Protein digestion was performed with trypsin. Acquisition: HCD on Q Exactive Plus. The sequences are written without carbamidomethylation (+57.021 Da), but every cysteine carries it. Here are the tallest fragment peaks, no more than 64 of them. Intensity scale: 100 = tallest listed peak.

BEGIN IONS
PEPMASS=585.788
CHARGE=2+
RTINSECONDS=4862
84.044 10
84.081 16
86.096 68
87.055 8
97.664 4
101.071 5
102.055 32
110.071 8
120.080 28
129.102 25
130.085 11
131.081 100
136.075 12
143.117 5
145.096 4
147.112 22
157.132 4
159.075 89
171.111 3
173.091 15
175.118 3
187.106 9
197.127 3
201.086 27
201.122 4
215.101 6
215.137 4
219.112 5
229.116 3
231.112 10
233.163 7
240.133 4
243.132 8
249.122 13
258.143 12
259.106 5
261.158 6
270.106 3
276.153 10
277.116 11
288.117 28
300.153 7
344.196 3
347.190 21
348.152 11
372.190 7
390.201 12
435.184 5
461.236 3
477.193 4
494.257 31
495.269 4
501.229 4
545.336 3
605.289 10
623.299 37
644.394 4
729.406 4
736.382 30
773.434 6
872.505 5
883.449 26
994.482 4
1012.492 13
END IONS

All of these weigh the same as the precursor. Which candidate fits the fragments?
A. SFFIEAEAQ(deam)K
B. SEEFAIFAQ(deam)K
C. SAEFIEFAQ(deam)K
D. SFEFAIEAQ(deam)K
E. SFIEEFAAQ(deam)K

Selected: C, SAEFIEFAQ(deam)K. Ion types: b and y; matched: 4 for A, 4 for B, 11 for C, 3 for D and 3 for E.

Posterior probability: 99%
Fragment ions:
m/z 84.044: E-18 immonium
m/z 84.081: K-17 immonium
m/z 86.096: L/I immonium
m/z 102.055: E immonium
m/z 120.080: F immonium
m/z 129.102: y1-18
m/z 130.085: y1-17
m/z 131.081: a2
m/z 147.112: y1
m/z 159.075: b2
m/z 173.091: internal-AE-28
m/z 201.086: internal-AE
m/z 215.137: internal-IE-28
m/z 219.112: internal-FA
m/z 233.163: internal-FI-28
m/z 243.132: internal-IE
m/z 249.122: internal-EF-28
m/z 258.143: y2-18
m/z 259.106: internal-EF-18
m/z 261.158: internal-FI
m/z 270.106: b3-18
m/z 276.153: y2
m/z 277.116: internal-EF
m/z 288.117: b3
m/z 347.190: y3
m/z 348.152: internal-AEF
m/z 372.190: internal-EFI-18
m/z 390.201: internal-EFI
m/z 435.184: b4
m/z 461.236: internal-AEFI
m/z 477.193: internal-EFAQ(deam)
m/z 494.257: y4
m/z 605.289: y5-18
m/z 623.299: y5
m/z 736.382: y6
m/z 883.449: y7
m/z 994.482: y8-18
m/z 1012.492: y8